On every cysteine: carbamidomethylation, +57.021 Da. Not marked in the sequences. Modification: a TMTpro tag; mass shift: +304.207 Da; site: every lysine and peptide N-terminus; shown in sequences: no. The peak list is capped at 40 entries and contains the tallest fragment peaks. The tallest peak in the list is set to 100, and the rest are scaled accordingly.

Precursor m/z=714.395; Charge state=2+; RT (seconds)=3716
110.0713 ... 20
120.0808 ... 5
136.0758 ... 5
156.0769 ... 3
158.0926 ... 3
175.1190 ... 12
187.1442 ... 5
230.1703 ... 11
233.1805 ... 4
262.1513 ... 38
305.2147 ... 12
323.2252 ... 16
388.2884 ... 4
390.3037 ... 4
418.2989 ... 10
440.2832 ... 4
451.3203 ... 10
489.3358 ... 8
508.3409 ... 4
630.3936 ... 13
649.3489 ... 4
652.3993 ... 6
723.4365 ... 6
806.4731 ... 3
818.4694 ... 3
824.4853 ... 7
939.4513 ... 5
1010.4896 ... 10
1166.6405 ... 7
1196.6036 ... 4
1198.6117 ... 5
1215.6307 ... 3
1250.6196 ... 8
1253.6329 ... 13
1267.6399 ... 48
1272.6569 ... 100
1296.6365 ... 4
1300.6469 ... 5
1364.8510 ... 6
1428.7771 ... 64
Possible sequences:
1. LAYATINDSR	0.99
PTMs: only the fixed ones
Monoisotopic mass: 1426.7741 Da
Share of listed intensity explained: 27%
From protein: A-type potassium channel modulatory protein DPP6 (Dpp6, P46101)
Protein's organism: Rattus norvegicus
Order not fixed by the main ion series: I6-D8
Peak labels:
- imm Y, 136.0758
- y1-17, 158.0926
- y1, 175.1190
- y2, 262.1513
- whole tag, 305.2147
- a1, 390.3037
- b1, 418.2989
- b2, 489.3358
- b3, 652.3993
- b4, 723.4365
- b5-18, 806.4731
- b5, 824.4853
- y8, 939.4513
- y9, 1010.4896
- b8, 1166.6405

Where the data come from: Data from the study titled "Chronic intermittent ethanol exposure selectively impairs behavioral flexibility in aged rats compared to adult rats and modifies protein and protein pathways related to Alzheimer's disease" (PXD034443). The sample analysed here came from Rattus norvegicus. Sample details: material: hippocampus; time: young adult (8 weeks old at start); tmt mix: ethanol gavage and water gavage rats; fraction: 5. The enzyme used for digestion was trypsin. Instrument for these spectra: Q Exactive HF.